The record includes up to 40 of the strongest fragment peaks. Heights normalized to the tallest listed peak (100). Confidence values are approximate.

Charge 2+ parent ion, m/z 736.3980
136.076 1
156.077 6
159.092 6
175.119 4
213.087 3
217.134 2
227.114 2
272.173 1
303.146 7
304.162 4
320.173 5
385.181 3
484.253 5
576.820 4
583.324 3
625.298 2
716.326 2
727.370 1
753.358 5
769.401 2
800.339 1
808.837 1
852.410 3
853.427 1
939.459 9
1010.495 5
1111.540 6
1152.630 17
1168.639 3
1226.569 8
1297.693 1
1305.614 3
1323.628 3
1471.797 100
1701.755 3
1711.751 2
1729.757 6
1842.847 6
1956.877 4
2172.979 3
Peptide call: YRPPELLLGEER
Match confidence: likely
Measured neutral mass: 1470.781 Da
Peak identities: 1471.797 precursor, 1152.630 y10, 303.146 b2-17, 320.173 b2, 576.820 y10^2, 304.162 y2, 175.119 y1, 1168.639 b10, 1297.693 b11, 136.076 imm(Y)

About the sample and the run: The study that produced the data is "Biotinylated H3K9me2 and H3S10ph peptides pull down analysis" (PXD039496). The sample derives from Mus musculus. Conditions of this sample: strain: EGFP-SSC cell line; material: spermatogonial stem cell lysate; treatment: H3S10ph peptide bait; time: 48 h differentiation co-culture; extract: biotin-streptavidin peptide pull-down, on-bead digest. The peptides come from proteins digested with trypsin. MS instrument: Orbitrap Fusion Lumos. The peak lists were processed by MaxQuant, which moves fragments of known charge to their 1+ m/z.